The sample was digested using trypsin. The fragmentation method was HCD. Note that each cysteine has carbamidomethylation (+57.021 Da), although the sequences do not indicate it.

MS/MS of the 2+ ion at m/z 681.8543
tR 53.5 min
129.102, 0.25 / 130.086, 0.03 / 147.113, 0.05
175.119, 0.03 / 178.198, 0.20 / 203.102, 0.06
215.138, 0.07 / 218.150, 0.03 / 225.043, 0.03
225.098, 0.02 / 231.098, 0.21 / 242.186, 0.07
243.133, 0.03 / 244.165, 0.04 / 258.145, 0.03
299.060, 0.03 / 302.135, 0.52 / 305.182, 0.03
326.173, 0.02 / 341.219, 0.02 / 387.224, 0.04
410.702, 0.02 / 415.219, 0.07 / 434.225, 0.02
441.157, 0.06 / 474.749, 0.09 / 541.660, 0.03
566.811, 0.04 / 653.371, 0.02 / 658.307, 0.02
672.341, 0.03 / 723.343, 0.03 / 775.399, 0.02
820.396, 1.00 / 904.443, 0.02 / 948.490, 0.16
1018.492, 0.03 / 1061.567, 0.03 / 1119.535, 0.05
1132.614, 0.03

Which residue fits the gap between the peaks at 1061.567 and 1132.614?
The peaks are 71.047 apart, matching alanine (A) with residue mass 71.037.

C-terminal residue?
That is arginine (R).

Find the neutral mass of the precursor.
With 1.00728 as the proton mass, (m/z − 1.00728) × 2 = 1361.694 Da.

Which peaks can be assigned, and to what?
* 175.12 = y1 +R
* 723.34 = y7
* 820.40 = y8 +P
* 410.70 = y8^2
* 948.49 = y9 +K
* 474.75 = y9^2
* 1061.57 = y10 +L
* 1132.61 = y11 +A
* 566.81 = y11^2
* 231.10 = b2 +TE
* 302.14 = b3 +A
* 415.22 = b4 +L
* 203.10 = a2
* 387.22 = a4
* 242.19 = int LK

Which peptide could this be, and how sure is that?
TEALKPYSSGGPR (near certain, 99%)

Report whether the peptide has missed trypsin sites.
No.

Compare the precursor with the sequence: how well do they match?
Using the theoretical m/z of 681.8542, one obtains an error of +0.1 ppm.